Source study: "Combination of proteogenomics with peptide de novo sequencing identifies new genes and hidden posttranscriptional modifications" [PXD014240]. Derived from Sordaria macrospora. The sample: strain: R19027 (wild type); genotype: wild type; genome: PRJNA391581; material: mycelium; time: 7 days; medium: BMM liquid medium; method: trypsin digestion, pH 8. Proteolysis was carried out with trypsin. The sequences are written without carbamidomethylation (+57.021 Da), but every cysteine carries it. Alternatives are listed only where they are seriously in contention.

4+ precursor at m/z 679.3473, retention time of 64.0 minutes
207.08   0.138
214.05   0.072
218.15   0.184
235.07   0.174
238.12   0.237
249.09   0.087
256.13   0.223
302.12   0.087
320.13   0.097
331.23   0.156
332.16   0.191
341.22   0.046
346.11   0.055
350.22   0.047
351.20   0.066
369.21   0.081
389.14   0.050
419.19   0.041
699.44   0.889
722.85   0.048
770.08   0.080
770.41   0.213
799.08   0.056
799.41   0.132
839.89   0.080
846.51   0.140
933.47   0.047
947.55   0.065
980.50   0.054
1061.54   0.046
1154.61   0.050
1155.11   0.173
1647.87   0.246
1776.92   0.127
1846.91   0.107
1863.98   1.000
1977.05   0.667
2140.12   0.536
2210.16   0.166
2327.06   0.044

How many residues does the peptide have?
24 residues.

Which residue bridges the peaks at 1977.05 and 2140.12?
Gap: 163.07 | Match: tyrosine (Y) | Residue mass: 163.06

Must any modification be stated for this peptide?
Yes, list oxidation on M3.

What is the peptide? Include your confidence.
  ATM(ox)SPAYLSEFRPYHTFPASIIAK	99%

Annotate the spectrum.
| m/z | ion |
|---|---|
| 1863.98 | y16 |
| 699.44 | y7 |
| 1977.05 | y17 |
| 2140.12 | y18 |
| 256.13 | b3-CH4SO |
| 770.41 | y20³⁺+i |
| 332.16 | internal PAY |
| 218.15 | y2 |
| 235.07 | internal M(ox)S |
| 331.23 | y3 |
| 846.51 | y8 |
| 207.08 | internal M(ox)S-CO |
| 799.41 | y21³⁺+i |
| 1776.92 | y15 |
| 320.13 | b3 |
| 249.09 | internal TM(ox) |
| 302.12 | b3-H2O |
| 369.21 | internal PASI |
| 770.08 | y20³⁺ |
| 947.55 | y9 |
| 799.08 | y21³⁺ |
| 1154.61 | y20²⁺ |
| 389.14 | b4-H2O |
| 350.22 | y7²⁺ |
| 341.22 | y7-H2O²⁺ |
| 419.19 | internal SPAY |

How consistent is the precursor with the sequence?
Compared with the calculated m/z (679.3466), the error amounts to +1.0 ppm.

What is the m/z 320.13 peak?
Identity of m/z 320.13: b3 - the first 3 residues (ATM), charge 1+.